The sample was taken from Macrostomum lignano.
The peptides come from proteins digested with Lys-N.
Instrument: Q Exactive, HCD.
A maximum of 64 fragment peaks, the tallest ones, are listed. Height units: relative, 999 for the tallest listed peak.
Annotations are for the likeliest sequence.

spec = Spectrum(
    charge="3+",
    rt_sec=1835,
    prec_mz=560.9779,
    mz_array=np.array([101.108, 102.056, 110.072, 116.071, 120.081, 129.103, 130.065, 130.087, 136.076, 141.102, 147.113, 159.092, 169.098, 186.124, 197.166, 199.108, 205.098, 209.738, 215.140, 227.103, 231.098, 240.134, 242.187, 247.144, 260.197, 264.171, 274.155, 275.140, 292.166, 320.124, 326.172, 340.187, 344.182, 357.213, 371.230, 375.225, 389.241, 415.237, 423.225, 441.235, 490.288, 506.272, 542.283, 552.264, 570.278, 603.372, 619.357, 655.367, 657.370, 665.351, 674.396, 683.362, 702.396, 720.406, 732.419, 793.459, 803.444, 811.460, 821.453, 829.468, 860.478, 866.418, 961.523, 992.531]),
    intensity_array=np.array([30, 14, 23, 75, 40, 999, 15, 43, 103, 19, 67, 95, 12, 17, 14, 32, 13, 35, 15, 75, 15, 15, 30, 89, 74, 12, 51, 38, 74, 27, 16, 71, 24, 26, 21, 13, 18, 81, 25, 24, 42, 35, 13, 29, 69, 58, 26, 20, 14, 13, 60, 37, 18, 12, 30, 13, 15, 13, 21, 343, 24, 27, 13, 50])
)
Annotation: 147.113 y1 +K, 674.396 y6, 860.478 y7 +W, 961.523 y8 +T, 506.272 b4, 619.357 b5 +I, 720.406 b6 +T, 821.453 b7 +T, 129.103 y1-18, 130.087 y1-17, 186.124 y2-18, 657.370 y6-17, 702.396 b6-18, 803.444 b7-18, 793.459 a7, 101.108 Imm-K, 136.076 Imm-Y, 159.092 Imm-W
Candidate peptides:
1) YRSVITTWNTRVGK, 90%
Monoisotopic mass: 1679.9107 Da